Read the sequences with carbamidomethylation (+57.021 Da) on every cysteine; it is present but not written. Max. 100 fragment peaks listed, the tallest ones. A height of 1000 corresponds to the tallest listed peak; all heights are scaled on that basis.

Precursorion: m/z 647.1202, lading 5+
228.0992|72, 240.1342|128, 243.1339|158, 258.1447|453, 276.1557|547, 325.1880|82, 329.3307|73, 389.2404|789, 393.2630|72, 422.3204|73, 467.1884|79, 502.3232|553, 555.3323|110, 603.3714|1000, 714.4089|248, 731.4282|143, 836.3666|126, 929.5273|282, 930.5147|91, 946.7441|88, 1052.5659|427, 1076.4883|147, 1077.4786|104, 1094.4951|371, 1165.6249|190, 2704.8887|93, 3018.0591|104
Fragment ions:
y2	276.1557
y3	389.2404
y4	502.3232
y5	603.3714
y6	731.4282
y9	1052.5659
b9	1094.4951
y2-H2O	258.1447
y6-NH3	714.4089
b9-H2O	1076.4883
b9-NH3	1077.4786
LE internal	243.1339
HVDD internal	467.1884
Potential peptides: {"DGTCIRDYIHVDDLANAHLASYQTLLEK": "highly likely, 90%"}
PTMs: only the fixed ones | Calculated mass: 3230.5666 Da | Matched intensity: 76% | Bonds covered: 7 of 27 | Measured neutral mass: 3230.565 Da | Stretches of unproven order: D1-I9, H10-L19, A20-Y22, E27-K28

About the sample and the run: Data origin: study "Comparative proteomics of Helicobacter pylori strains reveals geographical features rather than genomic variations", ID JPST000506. The enzyme used for digestion was trypsin.